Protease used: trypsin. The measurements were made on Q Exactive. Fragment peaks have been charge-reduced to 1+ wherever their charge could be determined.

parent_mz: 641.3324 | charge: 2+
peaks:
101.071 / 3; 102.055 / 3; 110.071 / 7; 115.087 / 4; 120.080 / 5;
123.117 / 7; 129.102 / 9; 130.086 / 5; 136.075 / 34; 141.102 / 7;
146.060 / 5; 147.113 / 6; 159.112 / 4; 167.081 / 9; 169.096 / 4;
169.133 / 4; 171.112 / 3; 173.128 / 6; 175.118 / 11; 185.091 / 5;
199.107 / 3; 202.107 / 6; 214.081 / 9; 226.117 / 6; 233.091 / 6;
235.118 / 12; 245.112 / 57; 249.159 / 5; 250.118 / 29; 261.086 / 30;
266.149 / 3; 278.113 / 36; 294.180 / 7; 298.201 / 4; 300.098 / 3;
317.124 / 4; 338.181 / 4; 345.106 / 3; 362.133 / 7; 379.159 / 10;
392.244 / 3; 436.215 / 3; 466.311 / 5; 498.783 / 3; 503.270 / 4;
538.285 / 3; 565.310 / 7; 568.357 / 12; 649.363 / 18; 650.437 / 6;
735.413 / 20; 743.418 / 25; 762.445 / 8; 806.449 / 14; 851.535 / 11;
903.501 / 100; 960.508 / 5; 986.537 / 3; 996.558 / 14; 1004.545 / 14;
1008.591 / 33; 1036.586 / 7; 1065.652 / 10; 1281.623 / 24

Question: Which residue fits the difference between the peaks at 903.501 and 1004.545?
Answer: Observed difference: 101.044. Matching residue: threonine (T). Residue mass: 101.048.

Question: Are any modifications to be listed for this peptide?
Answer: No, nothing to report.

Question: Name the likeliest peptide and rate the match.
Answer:
#1 NYTPAGLNIYR (almost certain, 99%)

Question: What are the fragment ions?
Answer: 175.12 y1 +R | 338.18 y2 +Y | 565.31 y4 +NI | 735.41 y6 +GL | 806.45 y7 +A | 903.50 y8 +P | 1004.55 y9 +T | 278.11 b2 +NY | 379.16 b3 +T | 986.54 y9-H2O | 261.09 b2-NH3 | 362.13 b3-NH3 | 250.12 a2 | 141.10 int(PA-CO) | 169.10 int(PA) | 171.11 int(GL) | 199.11 int(TP) | 226.12 int(PAG) | 136.08 imm. Y

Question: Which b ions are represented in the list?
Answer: b2 and b3.

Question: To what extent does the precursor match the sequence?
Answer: Taking 641.3329 as the calculated m/z, the error equals -0.8 ppm.

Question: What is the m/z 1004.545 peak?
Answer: Identity of m/z 1004.545: y9 - the last 9 residues (TPAGLNIYR), charge 1+.

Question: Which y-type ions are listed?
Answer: y1, y2, y4, y6, y7, y8 and y9.